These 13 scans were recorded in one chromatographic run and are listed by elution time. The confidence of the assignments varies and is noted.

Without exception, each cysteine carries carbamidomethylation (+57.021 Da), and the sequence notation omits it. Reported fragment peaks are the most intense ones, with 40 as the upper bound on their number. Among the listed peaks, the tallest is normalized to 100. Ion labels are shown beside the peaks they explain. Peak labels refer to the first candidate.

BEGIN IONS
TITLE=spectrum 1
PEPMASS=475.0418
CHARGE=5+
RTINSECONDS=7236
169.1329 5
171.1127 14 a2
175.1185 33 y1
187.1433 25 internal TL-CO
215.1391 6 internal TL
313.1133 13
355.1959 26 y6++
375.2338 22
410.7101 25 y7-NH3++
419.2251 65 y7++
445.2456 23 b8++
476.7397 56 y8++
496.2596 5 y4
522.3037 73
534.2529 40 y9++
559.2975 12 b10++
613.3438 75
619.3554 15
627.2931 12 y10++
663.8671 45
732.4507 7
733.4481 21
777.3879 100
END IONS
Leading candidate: PTLLQHAQIDWDDQGRPHSR with an M+1 precursor
Assignment confidence: probable, 90%

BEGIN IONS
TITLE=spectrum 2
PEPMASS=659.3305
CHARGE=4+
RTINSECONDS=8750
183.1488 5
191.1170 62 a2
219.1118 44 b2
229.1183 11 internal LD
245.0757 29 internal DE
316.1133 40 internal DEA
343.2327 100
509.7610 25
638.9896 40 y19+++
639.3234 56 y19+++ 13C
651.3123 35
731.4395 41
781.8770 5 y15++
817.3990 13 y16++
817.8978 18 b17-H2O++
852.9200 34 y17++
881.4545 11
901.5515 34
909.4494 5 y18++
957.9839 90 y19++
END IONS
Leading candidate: AFLDEAAPLAAGSHVDSTGYRIEGGK with an M+2 precursor
Assignment confidence: uncertain, 50%
Competing matches: AFLDEAAPLAAGSHVDSTGYRIDAGK with an M+2 precursor (outside chance, 10%); other (uncertain, 40%)
The evidence is split between these peptides.

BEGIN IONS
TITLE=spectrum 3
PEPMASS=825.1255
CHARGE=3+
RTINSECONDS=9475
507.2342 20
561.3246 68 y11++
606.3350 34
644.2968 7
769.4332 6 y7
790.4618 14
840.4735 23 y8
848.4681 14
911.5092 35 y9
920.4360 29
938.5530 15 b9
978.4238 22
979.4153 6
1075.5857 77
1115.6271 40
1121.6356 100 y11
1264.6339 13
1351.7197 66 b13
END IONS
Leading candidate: LRLGEQGALLDGQPLAASGHLIRS with an M+1 precursor
Assignment confidence: uncertain, 60%
Competing matches: other (uncertain, 40%)

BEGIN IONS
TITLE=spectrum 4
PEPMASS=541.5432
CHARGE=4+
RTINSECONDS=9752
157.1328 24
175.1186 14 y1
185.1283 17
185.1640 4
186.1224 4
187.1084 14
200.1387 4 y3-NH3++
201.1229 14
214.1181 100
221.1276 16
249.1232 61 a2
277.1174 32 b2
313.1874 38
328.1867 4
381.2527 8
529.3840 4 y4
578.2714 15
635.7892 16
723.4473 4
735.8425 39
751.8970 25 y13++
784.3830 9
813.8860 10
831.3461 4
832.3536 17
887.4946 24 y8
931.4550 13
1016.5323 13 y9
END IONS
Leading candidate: FEALAKPELFEGDADLKIR with an M+1 precursor
Assignment confidence: probable, 90%

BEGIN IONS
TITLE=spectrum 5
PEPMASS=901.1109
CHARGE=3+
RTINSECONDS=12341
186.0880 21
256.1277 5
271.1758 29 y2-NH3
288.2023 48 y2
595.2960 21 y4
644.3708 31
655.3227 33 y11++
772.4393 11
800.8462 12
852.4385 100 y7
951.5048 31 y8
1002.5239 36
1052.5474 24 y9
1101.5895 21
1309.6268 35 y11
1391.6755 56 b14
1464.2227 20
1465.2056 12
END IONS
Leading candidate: IGGHPVLSISEADDPCTVGSLFCLR with an M+1 precursor
Assignment confidence: probable, 90%

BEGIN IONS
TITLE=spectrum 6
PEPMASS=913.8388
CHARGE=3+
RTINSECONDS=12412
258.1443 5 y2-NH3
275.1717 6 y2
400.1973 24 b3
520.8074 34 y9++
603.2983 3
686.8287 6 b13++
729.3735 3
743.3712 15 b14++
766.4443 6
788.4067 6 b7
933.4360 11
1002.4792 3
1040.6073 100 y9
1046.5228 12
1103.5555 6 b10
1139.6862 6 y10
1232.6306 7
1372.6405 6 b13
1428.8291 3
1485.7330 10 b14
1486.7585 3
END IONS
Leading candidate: YVHIGFAVDTPDGLLVPVIKNVDQK with an M+2 precursor
Assignment confidence: probable, 90%

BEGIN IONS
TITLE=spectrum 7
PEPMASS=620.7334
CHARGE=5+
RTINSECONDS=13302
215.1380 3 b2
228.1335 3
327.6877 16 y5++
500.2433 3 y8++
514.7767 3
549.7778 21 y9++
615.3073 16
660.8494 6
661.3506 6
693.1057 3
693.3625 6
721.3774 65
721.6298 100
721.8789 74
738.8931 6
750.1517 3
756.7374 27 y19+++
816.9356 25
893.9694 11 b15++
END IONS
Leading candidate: TLLETRDPLYREIADLVVETDERPPR with an M+3 precursor
Assignment confidence: uncertain, 60%
Competing matches: other (uncertain, 40%)

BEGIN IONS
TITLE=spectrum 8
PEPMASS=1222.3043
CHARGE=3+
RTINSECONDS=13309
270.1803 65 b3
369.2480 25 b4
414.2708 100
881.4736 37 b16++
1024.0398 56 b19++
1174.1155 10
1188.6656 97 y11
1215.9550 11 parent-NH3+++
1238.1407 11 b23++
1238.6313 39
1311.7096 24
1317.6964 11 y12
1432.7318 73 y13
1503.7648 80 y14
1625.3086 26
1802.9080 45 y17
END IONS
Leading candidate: AVVVLDENDKVLHSELVGEIADEPNYEAALAVLK with an M+2 precursor
Assignment confidence: probable, 85%
Competing matches: AVVVLDEN(+0.98)DKVLHSELVGEIADEPNYEAALAVLK with an M+1 precursor (outside chance, 5%)
Deamidation and a 13C precursor both add about 1 Da.

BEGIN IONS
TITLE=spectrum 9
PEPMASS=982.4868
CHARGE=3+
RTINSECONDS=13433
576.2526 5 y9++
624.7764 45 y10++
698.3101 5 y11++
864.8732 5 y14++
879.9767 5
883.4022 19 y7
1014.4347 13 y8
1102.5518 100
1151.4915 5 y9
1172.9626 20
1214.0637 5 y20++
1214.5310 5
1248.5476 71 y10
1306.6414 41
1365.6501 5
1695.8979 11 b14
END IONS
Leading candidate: KLFKEVLDLEFGEFPHMTFEEAMR with an M+2 precursor
Assignment confidence: probable, 90%

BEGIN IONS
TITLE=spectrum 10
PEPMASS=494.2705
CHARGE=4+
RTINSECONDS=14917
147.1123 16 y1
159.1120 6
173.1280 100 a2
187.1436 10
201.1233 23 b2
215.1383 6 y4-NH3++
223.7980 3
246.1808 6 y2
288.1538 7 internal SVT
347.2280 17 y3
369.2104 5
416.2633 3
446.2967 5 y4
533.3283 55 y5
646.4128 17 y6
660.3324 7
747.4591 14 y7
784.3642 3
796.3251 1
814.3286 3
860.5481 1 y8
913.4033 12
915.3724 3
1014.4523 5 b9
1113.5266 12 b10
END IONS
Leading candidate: SLEGDFHEVVLTLSVTVK with an M+1 precursor
Assignment confidence: secure, 99%

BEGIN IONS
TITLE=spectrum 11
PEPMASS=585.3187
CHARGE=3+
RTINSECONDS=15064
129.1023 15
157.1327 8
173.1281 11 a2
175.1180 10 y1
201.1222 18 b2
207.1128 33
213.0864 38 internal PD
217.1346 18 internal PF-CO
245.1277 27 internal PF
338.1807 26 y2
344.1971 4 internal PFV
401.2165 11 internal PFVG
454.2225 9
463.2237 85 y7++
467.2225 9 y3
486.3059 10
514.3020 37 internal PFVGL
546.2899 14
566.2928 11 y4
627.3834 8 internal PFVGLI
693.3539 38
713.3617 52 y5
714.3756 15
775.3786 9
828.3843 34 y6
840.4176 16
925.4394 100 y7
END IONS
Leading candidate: VTPFVGLIPDFVEYR with an M+2 precursor
Assignment confidence: secure, 99%

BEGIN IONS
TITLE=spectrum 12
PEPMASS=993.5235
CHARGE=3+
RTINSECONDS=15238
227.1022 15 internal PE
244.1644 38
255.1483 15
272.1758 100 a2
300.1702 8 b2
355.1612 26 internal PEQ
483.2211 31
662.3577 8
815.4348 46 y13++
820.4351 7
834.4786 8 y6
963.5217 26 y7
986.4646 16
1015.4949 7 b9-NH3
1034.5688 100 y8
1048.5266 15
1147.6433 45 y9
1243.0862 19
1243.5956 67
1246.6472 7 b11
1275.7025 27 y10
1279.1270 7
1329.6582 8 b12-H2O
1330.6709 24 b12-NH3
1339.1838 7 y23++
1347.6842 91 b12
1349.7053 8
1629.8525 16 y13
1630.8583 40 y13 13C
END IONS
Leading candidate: WIGSEFKPSTLTPEQQLAELQWFIK with an M+2 precursor
Assignment confidence: probable, 90%

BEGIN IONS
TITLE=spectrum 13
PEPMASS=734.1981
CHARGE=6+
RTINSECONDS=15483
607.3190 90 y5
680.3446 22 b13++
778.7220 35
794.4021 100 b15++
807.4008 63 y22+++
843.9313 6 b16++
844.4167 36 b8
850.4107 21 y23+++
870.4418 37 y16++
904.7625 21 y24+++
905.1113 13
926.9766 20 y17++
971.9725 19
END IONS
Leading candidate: AKNEASDKPFGTLIDVYESGFEFIGHSMRPAPLADPTSFR with an M+2 precursor
Assignment confidence: uncertain, 60%
Competing matches: other (uncertain, 40%)

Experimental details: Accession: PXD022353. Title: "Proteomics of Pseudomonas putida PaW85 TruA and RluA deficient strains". This one is from Pseudomonas putida KT2440. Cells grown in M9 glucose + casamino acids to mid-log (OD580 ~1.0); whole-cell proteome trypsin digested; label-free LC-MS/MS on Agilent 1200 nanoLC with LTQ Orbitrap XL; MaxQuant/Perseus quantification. Recorded for this sample: strain: PaW85 (KT2440 isogenic); material: whole cells; genotype: rluA deletion; medium: M9 glucose + casamino acids; time: mid-log phase. Proteins were proteolysed with trypsin. MS instrument: LTQ Orbitrap XL.